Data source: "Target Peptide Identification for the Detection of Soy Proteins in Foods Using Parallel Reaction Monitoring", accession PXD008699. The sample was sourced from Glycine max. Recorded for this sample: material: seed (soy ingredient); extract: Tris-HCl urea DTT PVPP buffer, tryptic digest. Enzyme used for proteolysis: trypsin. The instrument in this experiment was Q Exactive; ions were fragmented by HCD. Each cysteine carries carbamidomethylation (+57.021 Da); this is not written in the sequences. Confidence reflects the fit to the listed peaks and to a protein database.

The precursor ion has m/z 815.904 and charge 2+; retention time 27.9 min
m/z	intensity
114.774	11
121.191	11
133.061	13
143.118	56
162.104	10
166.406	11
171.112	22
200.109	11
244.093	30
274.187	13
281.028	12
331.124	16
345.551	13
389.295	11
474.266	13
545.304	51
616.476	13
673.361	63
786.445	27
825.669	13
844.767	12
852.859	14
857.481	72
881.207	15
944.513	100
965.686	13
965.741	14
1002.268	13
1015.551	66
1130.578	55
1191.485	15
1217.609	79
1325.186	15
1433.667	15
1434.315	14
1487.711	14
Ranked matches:
* AVDQSDASAIQAAEVR [99%]
Elemental formula: C66H111N21O27
Monoisotopic mass: 1629.7958 Da
Matched intensity: 70%
Bond coverage: 11 of 15
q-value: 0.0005
Protein match: Seed maturation protein PM25 (PM25, I1NGG4)
Location: 148-163
Protein's organism: Glycine max
Precursor neutral mass: 1629.793 Da
Order not shown by the fragments: A1-V2, D3-Q4, A13-E14, V15-R16
Peak labels: {"143.118": "a2", "171.112": "b2", "244.093": "internal DQ", "274.187": "y2", "331.124": "internal DQS", "474.266": "y4", "545.304": "y5", "673.361": "y6", "786.445": "y7", "857.481": "y8", "944.513": "y9", "1015.551": "y10", "1130.578": "y11", "1217.609": "y12"}